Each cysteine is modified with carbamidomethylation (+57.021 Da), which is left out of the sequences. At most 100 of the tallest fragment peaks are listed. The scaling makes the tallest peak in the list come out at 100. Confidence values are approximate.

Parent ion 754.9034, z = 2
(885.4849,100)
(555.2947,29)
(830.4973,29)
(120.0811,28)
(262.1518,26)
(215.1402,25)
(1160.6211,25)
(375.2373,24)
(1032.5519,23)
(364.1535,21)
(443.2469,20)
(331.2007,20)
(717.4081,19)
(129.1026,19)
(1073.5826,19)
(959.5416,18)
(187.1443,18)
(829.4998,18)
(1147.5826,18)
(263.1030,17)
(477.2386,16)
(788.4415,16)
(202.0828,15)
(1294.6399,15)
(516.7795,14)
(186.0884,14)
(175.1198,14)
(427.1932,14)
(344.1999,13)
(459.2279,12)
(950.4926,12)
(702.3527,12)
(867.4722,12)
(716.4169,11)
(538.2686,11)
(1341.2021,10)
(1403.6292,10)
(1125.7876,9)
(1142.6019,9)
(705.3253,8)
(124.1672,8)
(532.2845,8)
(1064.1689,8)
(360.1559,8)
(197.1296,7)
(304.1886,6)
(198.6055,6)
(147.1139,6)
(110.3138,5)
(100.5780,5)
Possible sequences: {"LTFDFPSQNKPSK": "90%"}
Molecular formula: C69H105N17O21
Calculated monoisotopic mass: 1507.7671 Da
Bonds covered: 7 of 12
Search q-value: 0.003
Order not fixed by the main ion series: L1-T2, S7-K10, P11-S12
Ion assignments:
  885.48 y8
  555.29 internal PSQNK
  120.08 Imm-F
  215.14 b2
  1032.55 y9
  364.15 internal TFD
  443.25 y8(2+)
  331.20 y3
  129.10 y1-18
  187.14 a2
  1147.58 y10
  263.10 internal FD
  477.24 b4
  788.44 y7
  1294.64 y11
  516.78 y9(2+)
  427.19 internal PSQN
  344.20 b3-18
  459.23 b4-18
  867.47 y8-18
  360.16 internal DFP
  197.13 b2-18
  147.11 y1

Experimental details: Digestion protease: trypsin. Instrument: Orbitrap Fusion Lumos, HCD.